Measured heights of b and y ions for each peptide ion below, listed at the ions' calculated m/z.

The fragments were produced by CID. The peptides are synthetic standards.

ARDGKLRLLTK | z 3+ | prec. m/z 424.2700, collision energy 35
m/z:147.113 rel:23 annotation:y1
m/z:172.090 rel:1 annotation:b3 2+
m/z:181.126 rel:1 annotation:y3 2+
m/z:228.146 rel:8 annotation:b2
m/z:248.160 rel:10 annotation:y2
m/z:264.648 rel:2 annotation:b5 2+
m/z:315.719 rel:1 annotation:y5 2+
m/z:321.190 rel:3 annotation:b6 2+
m/z:343.172 rel:63 annotation:b3
m/z:361.245 rel:3 annotation:y3
m/z:372.261 rel:6 annotation:y6 2+
m/z:399.241 rel:21 annotation:b7 2+
m/z:400.194 rel:11 annotation:b4
m/z:436.308 rel:1 annotation:y7 2+
m/z:455.783 rel:25 annotation:b8 2+
m/z:464.819 rel:51 annotation:y8 2+
m/z:474.329 rel:5 annotation:y4
m/z:512.325 rel:72 annotation:b9 2+
m/z:522.332 rel:24 annotation:y9 2+
m/z:528.289 rel:21 annotation:b5
m/z:562.849 rel:100 annotation:b10 2+
m/z:600.383 rel:1 annotation:y10 2+
m/z:630.430 rel:4 annotation:y5
m/z:641.373 rel:1 annotation:b6
m/z:743.514 rel:4 annotation:y6
m/z:797.474 rel:1 annotation:b7
m/z:871.609 rel:1 annotation:y7
m/z:910.558 rel:1 annotation:b8
m/z:928.630 rel:1 annotation:y8
m/z:1043.657 rel:1 annotation:y9

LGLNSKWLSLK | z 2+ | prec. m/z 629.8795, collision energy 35
m/z:260.197 rel:12 annotation:y2
m/z:284.197 rel:5 annotation:b3
m/z:307.187 rel:1 annotation:b6 2+
m/z:323.700 rel:1 annotation:y5 2+
m/z:347.229 rel:34 annotation:y3
m/z:398.240 rel:10 annotation:b4
m/z:431.263 rel:3 annotation:y7 2+
m/z:460.313 rel:25 annotation:y4
m/z:485.272 rel:6 annotation:b5
m/z:488.285 rel:43 annotation:y8 2+
m/z:500.285 rel:6 annotation:b9 2+
m/z:544.827 rel:72 annotation:y9 2+
m/z:556.827 rel:3 annotation:b10 2+
m/z:573.338 rel:100 annotation:y10 2+
m/z:613.367 rel:16 annotation:b6
m/z:646.392 rel:57 annotation:y5
m/z:774.487 rel:29 annotation:y6
m/z:799.446 rel:19 annotation:b7
m/z:861.519 rel:55 annotation:y7
m/z:912.530 rel:35 annotation:b8
m/z:975.562 rel:46 annotation:y8
m/z:999.562 rel:25 annotation:b9
m/z:1088.646 rel:3 annotation:y9
m/z:1112.646 rel:32 annotation:b10
m/z:1145.668 rel:4 annotation:y10

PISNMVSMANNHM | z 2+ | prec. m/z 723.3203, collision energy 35
m/z:211.144 rel:3 annotation:b2
m/z:287.117 rel:5 annotation:y2
m/z:298.176 rel:13 annotation:b3
m/z:359.144 rel:2 annotation:y6 2+
m/z:401.160 rel:6 annotation:y3
m/z:412.219 rel:16 annotation:b4
m/z:452.194 rel:5 annotation:y8 2+
m/z:515.203 rel:16 annotation:y4
m/z:543.260 rel:25 annotation:b5
m/z:586.240 rel:35 annotation:y5
m/z:618.252 rel:14 annotation:y11 2+
m/z:642.328 rel:38 annotation:b6
m/z:648.795 rel:45 annotation:b12 2+
m/z:674.794 rel:13 annotation:y12 2+
m/z:717.281 rel:8 annotation:y6
m/z:729.360 rel:2 annotation:b7
m/z:804.313 rel:100 annotation:y7
m/z:860.400 rel:8 annotation:b8
m/z:903.381 rel:53 annotation:y8
m/z:931.438 rel:7 annotation:b9
m/z:1034.422 rel:13 annotation:y9
m/z:1045.480 rel:3 annotation:b10
m/z:1148.465 rel:17 annotation:y10
m/z:1159.523 rel:5 annotation:b11
m/z:1235.497 rel:50 annotation:y11
m/z:1296.582 rel:1 annotation:b12
m/z:1348.581 rel:1 annotation:y12

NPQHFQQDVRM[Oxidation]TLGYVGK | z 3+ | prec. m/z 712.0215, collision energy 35
m/z:204.134 rel:1 annotation:y2
m/z:212.103 rel:1 annotation:b2
m/z:239.114 rel:1 annotation:b4 2+
m/z:262.147 rel:1 annotation:y5 2+
m/z:303.203 rel:4 annotation:y3
m/z:340.162 rel:4 annotation:b3
m/z:369.213 rel:1 annotation:y7 2+
m/z:466.266 rel:3 annotation:y4
m/z:477.220 rel:5 annotation:b4
m/z:498.220 rel:3 annotation:b8 2+
m/z:520.781 rel:2 annotation:y9 2+
m/z:523.287 rel:3 annotation:y5
m/z:570.316 rel:100 annotation:y10 2+
m/z:624.289 rel:4 annotation:b5
m/z:627.829 rel:6 annotation:y11 2+
m/z:636.372 rel:34 annotation:y6
m/z:691.858 rel:10 annotation:y12 2+
m/z:737.419 rel:2 annotation:y7
m/z:752.347 rel:3 annotation:b6
m/z:755.888 rel:5 annotation:y13 2+
m/z:829.422 rel:23 annotation:y14 2+
m/z:880.406 rel:4 annotation:b7
m/z:884.455 rel:5 annotation:y8
m/z:897.951 rel:50 annotation:y15 2+
m/z:916.431 rel:8 annotation:b15 2+
m/z:961.981 rel:6 annotation:y16 2+
m/z:994.476 rel:4 annotation:b17 2+
m/z:995.433 rel:33 annotation:b8
m/z:1010.507 rel:1 annotation:y17 2+
m/z:1040.556 rel:1 annotation:y9
m/z:1094.501 rel:2 annotation:b9
m/z:1139.624 rel:2 annotation:y10
m/z:1250.603 rel:2 annotation:b10
m/z:1254.651 rel:1 annotation:y11